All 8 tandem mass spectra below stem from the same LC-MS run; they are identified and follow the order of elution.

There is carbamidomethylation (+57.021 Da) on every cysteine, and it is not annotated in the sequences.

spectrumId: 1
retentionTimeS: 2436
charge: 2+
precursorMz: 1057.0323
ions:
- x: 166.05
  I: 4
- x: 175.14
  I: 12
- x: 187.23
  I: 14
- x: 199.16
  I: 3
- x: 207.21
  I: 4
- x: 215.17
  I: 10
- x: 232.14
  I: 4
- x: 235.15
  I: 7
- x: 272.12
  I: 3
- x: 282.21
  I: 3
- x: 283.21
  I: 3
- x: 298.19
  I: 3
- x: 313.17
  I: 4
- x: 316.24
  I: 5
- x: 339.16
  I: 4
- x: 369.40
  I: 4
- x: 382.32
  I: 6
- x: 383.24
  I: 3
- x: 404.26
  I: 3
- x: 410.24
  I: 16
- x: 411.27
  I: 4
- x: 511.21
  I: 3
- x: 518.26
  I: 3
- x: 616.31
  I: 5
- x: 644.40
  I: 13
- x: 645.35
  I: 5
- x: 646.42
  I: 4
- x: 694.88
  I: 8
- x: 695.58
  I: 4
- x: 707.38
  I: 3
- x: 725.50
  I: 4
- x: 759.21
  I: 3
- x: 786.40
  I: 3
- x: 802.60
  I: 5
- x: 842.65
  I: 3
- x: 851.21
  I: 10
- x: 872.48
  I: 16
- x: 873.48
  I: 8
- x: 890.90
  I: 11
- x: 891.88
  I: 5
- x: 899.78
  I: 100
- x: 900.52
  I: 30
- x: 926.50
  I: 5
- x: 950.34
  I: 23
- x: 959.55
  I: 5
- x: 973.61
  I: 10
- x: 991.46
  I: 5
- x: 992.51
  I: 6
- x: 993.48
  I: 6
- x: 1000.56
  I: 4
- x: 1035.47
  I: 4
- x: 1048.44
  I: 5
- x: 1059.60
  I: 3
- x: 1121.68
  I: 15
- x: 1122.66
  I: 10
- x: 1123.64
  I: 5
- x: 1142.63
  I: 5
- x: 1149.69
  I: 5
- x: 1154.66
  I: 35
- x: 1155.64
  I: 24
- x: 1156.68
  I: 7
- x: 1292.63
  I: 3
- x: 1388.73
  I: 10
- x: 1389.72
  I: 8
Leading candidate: TITPPSGAPHPGQPAWNTQR, firm
Explained intensity: 55% | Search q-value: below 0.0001 | Stretches of unproven order: T1-I2, S6-A8, P9-H10, P11-G12, P14-W16, T18-Q19
Fragment matches:
| m/z | ion |
|---|---|
| 175.14 | y1 |
| 187.23 | a2 |
| 215.17 | b2 |
| 298.19 | b3-H2O |
| 316.24 | b3 |
| 404.26 | y3 |
| 518.26 | y4 |
| 694.88 | y12++ |
| 707.38 | b8-H2O |
| 725.50 | b8 |
| 802.60 | y15++ |
| 851.21 | y16++ |
| 872.48 | y7 |
| 873.48 | y7 iso1 |
| 899.78 | y17++ |
| 950.34 | y18++ |
| 959.55 | b10 |
| 1000.56 | y8 |
| 1154.66 | y10 |
| 1155.64 | y10 iso1 |
| 1388.73 | y12 |
| 1389.72 | y12 iso1 |

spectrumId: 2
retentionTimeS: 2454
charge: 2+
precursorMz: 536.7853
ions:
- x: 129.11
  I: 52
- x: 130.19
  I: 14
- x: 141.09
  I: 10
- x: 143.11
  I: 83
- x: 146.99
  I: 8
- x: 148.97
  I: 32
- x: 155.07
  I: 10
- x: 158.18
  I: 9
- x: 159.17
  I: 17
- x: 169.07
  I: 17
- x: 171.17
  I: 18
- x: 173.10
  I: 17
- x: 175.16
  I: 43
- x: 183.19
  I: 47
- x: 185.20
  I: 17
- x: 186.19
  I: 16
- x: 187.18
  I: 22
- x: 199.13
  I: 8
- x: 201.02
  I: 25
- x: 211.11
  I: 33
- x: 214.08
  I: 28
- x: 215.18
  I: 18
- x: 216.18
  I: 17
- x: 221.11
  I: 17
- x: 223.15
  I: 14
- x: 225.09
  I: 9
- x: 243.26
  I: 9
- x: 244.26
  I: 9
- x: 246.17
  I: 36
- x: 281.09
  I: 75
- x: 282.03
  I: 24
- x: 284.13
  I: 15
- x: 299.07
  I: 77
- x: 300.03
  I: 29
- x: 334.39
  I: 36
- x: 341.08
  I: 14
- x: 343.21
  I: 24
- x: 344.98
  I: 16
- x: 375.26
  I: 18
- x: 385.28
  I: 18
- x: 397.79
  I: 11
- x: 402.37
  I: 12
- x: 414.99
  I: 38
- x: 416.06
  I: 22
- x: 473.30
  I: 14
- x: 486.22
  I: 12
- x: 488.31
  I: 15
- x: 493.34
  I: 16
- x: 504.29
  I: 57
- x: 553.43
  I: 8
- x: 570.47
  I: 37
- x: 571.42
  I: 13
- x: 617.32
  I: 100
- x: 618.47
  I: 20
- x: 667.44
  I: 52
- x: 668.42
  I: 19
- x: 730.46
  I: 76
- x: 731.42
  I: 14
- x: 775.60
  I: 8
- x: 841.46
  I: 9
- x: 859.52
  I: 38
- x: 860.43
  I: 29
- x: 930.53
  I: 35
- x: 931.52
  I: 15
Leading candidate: AAAELLEEAR, firm
Explained intensity: 37% | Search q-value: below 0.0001 | Stretches of unproven order: none
Fragment matches:
| m/z | ion |
|---|---|
| 143.11 | b2 |
| 158.18 | y1-NH3 |
| 175.16 | y1 |
| 214.08 | b3 |
| 246.17 | y2 |
| 343.21 | b4 |
| 375.26 | y3 |
| 486.22 | y4-H2O |
| 504.29 | y4 |
| 617.32 | y5 |
| 618.47 | y5 iso1 |
| 730.46 | y6 |
| 731.42 | y6 iso1 |
| 841.46 | y7-H2O |
| 859.52 | y7 |
| 930.53 | y8 |
| 931.52 | y8 iso1 |

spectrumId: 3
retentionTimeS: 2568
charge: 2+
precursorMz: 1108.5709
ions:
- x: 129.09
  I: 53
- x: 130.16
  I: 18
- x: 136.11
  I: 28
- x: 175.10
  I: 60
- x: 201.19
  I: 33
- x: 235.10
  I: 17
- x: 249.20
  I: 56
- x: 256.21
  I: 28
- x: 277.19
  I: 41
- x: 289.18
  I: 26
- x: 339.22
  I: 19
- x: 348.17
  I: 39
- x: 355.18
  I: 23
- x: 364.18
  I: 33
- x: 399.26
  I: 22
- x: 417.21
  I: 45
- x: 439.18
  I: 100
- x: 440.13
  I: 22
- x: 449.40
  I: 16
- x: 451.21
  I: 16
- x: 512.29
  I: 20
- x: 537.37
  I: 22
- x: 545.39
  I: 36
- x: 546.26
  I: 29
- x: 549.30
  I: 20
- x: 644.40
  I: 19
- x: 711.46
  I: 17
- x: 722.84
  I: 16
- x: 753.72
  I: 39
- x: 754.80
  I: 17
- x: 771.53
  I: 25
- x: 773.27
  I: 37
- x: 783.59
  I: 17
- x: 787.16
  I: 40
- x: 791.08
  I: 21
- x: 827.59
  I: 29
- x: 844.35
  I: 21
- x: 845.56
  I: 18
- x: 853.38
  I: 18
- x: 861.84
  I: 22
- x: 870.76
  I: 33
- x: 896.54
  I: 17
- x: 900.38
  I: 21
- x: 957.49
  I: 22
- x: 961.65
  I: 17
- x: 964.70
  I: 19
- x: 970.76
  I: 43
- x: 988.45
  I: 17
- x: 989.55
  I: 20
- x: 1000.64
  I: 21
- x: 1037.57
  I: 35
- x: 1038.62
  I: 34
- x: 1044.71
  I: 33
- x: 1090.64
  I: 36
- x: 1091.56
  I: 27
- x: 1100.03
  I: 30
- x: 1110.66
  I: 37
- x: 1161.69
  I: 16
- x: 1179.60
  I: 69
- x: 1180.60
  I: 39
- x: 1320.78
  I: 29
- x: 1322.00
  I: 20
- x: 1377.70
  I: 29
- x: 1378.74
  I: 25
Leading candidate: IYAESFKGPEHLAEVQQAAK, firm
Explained intensity: 42% | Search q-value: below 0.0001 | Stretches of unproven order: I1-Y2, S5-F6, P9-H11, A18-K20
Fragment matches:
| m/z | ion |
|---|---|
| 129.09 | y1-H2O |
| 136.11 | immonium Y |
| 249.20 | a2 |
| 277.19 | b2 |
| 289.18 | y3 |
| 348.17 | b3 |
| 399.26 | y4-H2O |
| 417.21 | y4 |
| 545.39 | y5 |
| 644.40 | y6 |
| 711.46 | b6 |
| 753.72 | y14++ |
| 773.27 | y7 |
| 787.16 | b14++ |
| 844.35 | y8 |
| 870.76 | y16++ |
| 896.54 | b8 |
| 957.49 | y9 |
| 961.65 | y18-H2O++ |
| 964.70 | b17++ |
| 970.76 | y18++ |
| 1100.03 | p-H2O++ |
| 1320.78 | y12 |
| 1377.70 | y13 |
| 1378.74 | y13 iso1 |

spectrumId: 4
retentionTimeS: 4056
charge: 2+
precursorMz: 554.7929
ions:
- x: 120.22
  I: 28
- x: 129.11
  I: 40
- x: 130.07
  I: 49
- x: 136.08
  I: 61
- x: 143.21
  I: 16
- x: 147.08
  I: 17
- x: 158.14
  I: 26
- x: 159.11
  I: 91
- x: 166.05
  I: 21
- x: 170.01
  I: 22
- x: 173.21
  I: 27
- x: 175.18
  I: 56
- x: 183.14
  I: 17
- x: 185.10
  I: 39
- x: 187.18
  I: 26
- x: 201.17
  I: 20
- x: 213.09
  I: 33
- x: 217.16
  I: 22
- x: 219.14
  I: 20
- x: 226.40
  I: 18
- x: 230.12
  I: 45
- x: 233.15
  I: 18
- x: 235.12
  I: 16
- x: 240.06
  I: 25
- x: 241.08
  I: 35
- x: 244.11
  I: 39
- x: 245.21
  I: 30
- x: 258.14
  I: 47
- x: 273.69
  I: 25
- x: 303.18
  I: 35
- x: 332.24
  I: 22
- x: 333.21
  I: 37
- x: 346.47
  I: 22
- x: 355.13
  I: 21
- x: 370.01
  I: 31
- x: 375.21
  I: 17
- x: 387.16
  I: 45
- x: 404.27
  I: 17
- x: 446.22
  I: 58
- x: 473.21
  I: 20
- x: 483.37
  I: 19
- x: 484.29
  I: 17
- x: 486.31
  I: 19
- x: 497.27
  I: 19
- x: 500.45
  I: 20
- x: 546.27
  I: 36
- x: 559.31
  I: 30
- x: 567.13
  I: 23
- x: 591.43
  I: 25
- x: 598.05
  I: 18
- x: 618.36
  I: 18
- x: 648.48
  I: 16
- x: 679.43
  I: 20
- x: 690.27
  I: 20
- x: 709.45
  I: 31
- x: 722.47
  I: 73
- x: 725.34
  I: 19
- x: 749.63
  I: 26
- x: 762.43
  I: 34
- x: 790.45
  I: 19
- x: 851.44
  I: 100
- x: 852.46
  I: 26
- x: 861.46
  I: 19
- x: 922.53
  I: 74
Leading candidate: WAEYLLASR, firm
Explained intensity: 35% | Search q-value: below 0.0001 | Stretches of unproven order: A7-S8
Fragment matches:
| m/z | ion |
|---|---|
| 136.08 | immonium Y |
| 158.14 | y1-NH3 |
| 175.18 | y1 |
| 230.12 | a2 |
| 240.06 | b2-H2O |
| 258.14 | b2 |
| 333.21 | y3 |
| 387.16 | b3 |
| 446.22 | y4 |
| 559.31 | y5 |
| 722.47 | y6 |
| 851.44 | y7 |
| 852.46 | y7 iso1 |
| 922.53 | y8 |

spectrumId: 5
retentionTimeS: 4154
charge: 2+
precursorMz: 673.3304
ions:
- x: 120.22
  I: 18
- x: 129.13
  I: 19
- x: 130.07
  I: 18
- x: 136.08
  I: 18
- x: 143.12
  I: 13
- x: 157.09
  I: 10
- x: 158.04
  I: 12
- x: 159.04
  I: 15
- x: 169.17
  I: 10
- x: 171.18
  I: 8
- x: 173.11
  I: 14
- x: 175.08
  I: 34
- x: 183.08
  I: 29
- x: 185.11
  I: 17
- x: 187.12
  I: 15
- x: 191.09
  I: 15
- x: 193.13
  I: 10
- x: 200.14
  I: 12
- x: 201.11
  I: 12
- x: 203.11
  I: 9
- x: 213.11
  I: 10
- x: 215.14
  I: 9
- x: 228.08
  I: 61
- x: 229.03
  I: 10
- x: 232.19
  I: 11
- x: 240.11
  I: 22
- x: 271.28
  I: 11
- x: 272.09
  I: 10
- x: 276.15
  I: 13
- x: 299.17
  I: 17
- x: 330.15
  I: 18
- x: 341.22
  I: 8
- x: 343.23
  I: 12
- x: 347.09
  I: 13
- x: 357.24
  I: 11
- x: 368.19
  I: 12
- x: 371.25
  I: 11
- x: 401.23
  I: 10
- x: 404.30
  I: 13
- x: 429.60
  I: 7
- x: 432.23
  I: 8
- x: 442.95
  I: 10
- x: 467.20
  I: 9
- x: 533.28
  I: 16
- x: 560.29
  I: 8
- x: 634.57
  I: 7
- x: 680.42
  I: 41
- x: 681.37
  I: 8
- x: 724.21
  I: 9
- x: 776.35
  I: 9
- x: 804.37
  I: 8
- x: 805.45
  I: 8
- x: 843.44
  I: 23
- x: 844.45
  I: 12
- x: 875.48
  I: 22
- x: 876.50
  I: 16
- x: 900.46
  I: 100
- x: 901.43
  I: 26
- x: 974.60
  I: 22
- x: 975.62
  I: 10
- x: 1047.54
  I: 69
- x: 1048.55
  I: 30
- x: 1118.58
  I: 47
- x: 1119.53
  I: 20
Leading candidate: GAVAFGYFEATGR, firm
Explained intensity: 55% | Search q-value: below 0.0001 | Stretches of unproven order: G1-A2, A10-T11
Fragment matches:
| m/z | ion |
|---|---|
| 120.22 | immonium F |
| 129.13 | b2 |
| 136.08 | immonium Y |
| 157.09 | y1-H2O |
| 175.08 | y1 |
| 200.14 | a3 |
| 215.14 | y2-NH3 |
| 228.08 | b3 |
| 232.19 | y2 |
| 271.28 | a4 |
| 299.17 | b4 |
| 404.30 | y4 |
| 533.28 | y5 |
| 680.42 | y6 |
| 681.37 | y6 iso1 |
| 843.44 | y7 |
| 844.45 | y7 iso1 |
| 900.46 | y8 |
| 901.43 | y8 iso1 |
| 1047.54 | y9 |
| 1048.55 | y9 iso1 |
| 1118.58 | y10 |
| 1119.53 | y10 iso1 |

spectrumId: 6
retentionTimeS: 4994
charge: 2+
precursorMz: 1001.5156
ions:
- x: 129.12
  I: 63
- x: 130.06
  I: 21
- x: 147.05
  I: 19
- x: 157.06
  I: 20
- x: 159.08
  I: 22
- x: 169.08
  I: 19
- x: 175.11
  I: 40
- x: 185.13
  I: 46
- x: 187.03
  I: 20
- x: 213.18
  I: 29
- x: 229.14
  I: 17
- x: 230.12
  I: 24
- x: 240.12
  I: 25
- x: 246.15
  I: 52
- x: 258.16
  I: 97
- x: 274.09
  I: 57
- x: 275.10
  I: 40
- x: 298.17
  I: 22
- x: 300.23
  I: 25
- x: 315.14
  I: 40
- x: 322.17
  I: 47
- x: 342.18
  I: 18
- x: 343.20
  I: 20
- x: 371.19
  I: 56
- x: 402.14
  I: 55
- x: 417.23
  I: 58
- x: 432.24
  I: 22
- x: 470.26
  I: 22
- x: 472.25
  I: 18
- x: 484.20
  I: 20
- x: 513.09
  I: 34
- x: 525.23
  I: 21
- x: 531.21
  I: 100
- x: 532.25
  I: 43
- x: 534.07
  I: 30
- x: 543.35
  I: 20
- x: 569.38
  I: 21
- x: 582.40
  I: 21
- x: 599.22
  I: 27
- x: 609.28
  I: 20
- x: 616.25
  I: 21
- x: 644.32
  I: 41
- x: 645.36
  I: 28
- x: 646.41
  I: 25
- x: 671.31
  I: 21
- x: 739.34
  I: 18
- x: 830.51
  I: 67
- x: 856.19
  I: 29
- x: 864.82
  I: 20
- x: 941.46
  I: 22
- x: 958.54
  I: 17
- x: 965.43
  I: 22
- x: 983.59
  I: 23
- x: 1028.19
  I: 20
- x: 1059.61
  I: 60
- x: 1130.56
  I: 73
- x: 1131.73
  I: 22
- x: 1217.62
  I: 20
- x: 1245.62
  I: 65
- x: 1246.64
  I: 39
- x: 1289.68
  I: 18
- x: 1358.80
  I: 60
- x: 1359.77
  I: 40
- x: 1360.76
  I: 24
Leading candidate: SWQELLDATQGQLDAAKK, firm
Explained intensity: 52% | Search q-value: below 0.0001 | Stretches of unproven order: S1-W2, G11-Q12, L13-D14, A15-K17
Fragment matches:
| m/z | ion |
|---|---|
| 129.12 | y1-H2O |
| 147.05 | y1 |
| 159.08 | immonium W |
| 246.15 | a2 |
| 258.16 | y2-NH3 |
| 274.09 | b2 |
| 402.14 | b3 |
| 417.23 | y4 |
| 513.09 | b4-H2O |
| 531.21 | b4 |
| 616.25 | a5 |
| 644.32 | b5 |
| 645.36 | y6 |
| 739.34 | b6-H2O |
| 830.51 | y8 |
| 941.46 | y9-NH3 |
| 958.54 | y9 |
| 1059.61 | y10 |
| 1130.56 | y11 |
| 1131.73 | y11 iso1 |
| 1245.62 | y12 |
| 1246.64 | y12 iso1 |
| 1358.80 | y13 |
| 1359.77 | y13 iso1 |

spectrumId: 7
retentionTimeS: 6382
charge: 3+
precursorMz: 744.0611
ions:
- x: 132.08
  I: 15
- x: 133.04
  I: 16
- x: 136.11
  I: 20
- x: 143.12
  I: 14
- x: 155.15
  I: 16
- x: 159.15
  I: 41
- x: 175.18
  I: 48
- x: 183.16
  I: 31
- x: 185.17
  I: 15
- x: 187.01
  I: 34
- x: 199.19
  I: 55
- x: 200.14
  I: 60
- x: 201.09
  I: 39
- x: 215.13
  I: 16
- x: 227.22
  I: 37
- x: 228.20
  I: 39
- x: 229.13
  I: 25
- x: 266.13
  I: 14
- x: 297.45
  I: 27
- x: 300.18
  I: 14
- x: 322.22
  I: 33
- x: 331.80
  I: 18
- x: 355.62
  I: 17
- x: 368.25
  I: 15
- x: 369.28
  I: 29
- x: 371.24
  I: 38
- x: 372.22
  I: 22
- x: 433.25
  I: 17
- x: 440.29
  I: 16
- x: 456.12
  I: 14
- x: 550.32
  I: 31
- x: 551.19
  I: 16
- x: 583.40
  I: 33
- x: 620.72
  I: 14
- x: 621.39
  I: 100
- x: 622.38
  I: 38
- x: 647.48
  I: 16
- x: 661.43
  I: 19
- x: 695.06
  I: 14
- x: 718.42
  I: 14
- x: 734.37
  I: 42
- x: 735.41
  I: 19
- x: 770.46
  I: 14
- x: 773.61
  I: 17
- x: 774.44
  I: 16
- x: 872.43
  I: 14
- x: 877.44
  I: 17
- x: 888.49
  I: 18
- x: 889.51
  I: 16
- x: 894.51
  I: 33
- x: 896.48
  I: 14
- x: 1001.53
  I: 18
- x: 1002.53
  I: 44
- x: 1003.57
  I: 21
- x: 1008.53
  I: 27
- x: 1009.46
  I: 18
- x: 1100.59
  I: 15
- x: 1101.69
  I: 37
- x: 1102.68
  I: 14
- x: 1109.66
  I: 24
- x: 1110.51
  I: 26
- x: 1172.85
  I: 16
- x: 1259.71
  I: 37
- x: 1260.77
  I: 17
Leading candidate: LLLLGHAFDELNCIAVEFR, firm
Explained intensity: 38% | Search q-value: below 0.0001 | Stretches of unproven order: L3-H6, F8-E10, V16-E17
Fragment matches:
| m/z | ion |
|---|---|
| 175.18 | y1 |
| 199.19 | a2 |
| 227.22 | b2 |
| 322.22 | y2 |
| 433.25 | y3-H2O or b8++ |
| 550.32 | y4 |
| 621.39 | y5 |
| 622.38 | y5 iso1 |
| 647.48 | b6 |
| 718.42 | b7 |
| 734.37 | y6 |
| 735.41 | y6 iso1 |
| 877.44 | y7-NH3 |
| 894.51 | y7 |
| 1002.53 | y17++ |
| 1008.53 | y8 |
| 1009.46 | y8 iso1 |
| 1109.66 | b10 |

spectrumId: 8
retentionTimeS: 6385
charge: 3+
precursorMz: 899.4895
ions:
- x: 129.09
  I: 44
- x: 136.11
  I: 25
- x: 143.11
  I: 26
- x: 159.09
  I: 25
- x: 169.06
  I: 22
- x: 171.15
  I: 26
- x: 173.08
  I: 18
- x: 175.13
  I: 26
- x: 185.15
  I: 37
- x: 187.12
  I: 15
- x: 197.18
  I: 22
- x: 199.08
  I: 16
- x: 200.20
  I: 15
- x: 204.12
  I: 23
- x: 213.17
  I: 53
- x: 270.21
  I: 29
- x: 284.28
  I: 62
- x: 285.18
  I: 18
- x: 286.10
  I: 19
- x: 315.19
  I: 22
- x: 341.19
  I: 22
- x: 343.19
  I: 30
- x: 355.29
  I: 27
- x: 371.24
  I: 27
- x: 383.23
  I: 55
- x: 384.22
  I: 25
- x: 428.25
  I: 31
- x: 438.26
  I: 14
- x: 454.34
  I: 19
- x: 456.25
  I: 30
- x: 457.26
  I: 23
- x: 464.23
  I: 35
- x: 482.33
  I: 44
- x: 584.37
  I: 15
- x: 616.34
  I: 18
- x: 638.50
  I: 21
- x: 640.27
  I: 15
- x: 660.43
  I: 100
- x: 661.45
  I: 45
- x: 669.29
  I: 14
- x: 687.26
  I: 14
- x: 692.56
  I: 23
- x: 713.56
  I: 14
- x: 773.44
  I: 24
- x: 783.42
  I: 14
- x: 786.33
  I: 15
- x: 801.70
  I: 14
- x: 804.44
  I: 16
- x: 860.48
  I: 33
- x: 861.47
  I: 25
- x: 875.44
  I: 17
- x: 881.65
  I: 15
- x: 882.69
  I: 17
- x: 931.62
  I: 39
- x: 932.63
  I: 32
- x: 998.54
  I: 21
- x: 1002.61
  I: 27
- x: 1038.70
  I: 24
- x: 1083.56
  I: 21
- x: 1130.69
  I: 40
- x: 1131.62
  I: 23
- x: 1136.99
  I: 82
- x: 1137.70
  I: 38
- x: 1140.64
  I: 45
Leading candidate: LVAVVSDGSAVLGLGDIGAAASLPVMEGK, good
Explained intensity: 43% | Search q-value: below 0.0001 | Stretches of unproven order: L1-V2, S6-I17, G18-A19, P24-V25, M26-E27, G28-K29
Fragment matches:
| m/z | ion |
|---|---|
| 129.09 | y1-H2O |
| 185.15 | a2 |
| 187.12 | y2-NH3 |
| 204.12 | y2 |
| 213.17 | b2 |
| 284.28 | b3 |
| 315.19 | y3-H2O |
| 355.29 | a4 |
| 383.23 | b4 |
| 454.34 | a5 |
| 464.23 | y4 |
| 482.33 | b5 |
| 660.43 | y6 |
| 661.45 | y6 iso1 |
| 773.44 | y7 |
| 860.48 | y8 |
| 931.62 | y9 |
| 1002.61 | y10 |
| 1130.69 | y12 |
| 1131.62 | y12 iso1 |

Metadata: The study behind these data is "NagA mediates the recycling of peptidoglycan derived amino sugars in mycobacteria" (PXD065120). Species sampled: Mycolicibacterium smegmatis. Whole-cell proteomics of Mycobacterium smegmatis wild type and a nagA deletion mutant grown in 7H9 medium to mid-exponential phase. The study asks how loss of the GlcNAc-6-P deacetylase NagA changes cell wall related protein abundance. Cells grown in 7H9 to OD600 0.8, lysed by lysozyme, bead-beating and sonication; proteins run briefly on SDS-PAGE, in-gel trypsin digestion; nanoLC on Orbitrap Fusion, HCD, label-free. Recorded for this sample: material: whole cells; medium: Middlebrook 7H9; time: mid-exponential phase (OD600 0.8); genotype: wild type. Digested with trypsin. Mass spectrometer: Orbitrap Fusion. The fragment scans are low resolution (about ±0.5 m/z).